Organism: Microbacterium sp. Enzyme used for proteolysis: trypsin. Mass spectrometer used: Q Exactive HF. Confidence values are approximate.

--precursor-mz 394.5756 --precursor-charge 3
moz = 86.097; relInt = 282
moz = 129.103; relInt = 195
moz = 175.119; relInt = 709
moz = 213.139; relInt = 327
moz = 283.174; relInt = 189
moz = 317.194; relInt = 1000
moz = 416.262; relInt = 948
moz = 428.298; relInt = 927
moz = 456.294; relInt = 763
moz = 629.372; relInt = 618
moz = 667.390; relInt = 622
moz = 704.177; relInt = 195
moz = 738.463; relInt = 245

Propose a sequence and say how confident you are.
RVTVPGGVVAAR
Estimated probability: 0.99

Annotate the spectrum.
y1 175.119; y3 317.194; y4 416.262; a4 428.298; b4 456.294; y7 629.372; b7 667.390